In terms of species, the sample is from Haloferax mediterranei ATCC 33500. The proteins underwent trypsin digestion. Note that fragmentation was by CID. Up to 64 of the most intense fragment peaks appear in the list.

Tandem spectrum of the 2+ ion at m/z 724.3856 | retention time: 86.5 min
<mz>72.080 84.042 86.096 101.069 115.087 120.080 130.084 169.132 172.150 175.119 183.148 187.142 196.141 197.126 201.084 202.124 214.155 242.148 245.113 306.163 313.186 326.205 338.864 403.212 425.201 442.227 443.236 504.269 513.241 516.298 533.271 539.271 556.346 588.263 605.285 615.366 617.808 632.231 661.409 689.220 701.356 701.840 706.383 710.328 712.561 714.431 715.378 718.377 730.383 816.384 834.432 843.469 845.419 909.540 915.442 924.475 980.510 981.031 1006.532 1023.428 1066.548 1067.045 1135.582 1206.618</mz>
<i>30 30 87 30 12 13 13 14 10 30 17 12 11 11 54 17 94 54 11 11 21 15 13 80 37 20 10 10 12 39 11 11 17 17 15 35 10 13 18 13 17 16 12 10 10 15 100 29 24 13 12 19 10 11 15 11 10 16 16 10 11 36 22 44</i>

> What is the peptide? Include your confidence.
QIAEYLDVIPMR
Probability correct: 0.99

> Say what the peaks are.
y1 175.119
y2 306.163
y3 403.212
y4 516.298
y5 615.366
y6 730.383
y7 843.469
y8 1006.532
y9 1135.582
y10 1206.618
b2 242.148
b3 313.186
b4 442.227
b5 605.285
b6 718.377
b4-NH3 425.201
b5-NH3 588.263
b6-NH3 701.356
b7-NH3 816.384
b8-NH3 915.442
a1 101.069
a2 214.155
parent-H2O^2 715.378
V immonium 72.080
L/I immonium 86.096